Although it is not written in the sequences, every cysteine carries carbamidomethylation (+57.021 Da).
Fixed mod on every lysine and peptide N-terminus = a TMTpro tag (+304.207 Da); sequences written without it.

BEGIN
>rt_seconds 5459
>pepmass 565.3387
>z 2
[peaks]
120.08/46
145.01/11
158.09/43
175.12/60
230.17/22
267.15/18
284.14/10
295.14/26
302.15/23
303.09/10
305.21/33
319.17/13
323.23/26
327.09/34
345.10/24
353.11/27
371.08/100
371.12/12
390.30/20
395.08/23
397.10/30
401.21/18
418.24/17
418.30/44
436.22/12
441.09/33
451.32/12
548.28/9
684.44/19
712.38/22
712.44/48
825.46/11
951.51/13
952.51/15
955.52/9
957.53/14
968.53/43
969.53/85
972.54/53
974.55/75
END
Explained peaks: {"y1 +R": 175.12, "y3 +GS": 319.17, "y4 +V": 418.24, "y6 +FF": 712.38, "b1 +L": 418.30, "b3 +FF": 712.44, "y1-NH3": 158.09, "y3-NH3": 302.15, "y4-NH3": 401.21, "y5-NH3": 548.28, "a1": 390.30, "a3": 684.44, "imm F": 120.08, "intact tag": 305.21}
Call: LFFVGSR
Confidence in the match: 0.90
Could also be: none in contention
Calculated mass: 1128.6616 Da
Matched intensity: 36%
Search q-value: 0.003
Residues whose order the peaks leave open: G5-S6

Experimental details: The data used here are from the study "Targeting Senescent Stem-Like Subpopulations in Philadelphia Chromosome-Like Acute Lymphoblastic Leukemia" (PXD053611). In terms of species, the sample is from Mus musculus. Conditions of this sample: run type: fraction series; material: leukemia cells from xenograft; health: CRLF2-rearranged Ph-like B-cell acute lymphoblastic leukemia; treatment: ruxolitinib in vivo; extract: TiO2 phosphopeptide enrichment; mixed channels: ruxolitinib 0, 3, 7, 28, 56 days in two xenograft models; fraction: 17. The proteins had been digested by trypsin. Mass spectrometer Q Exactive HF, fragmentation HCD.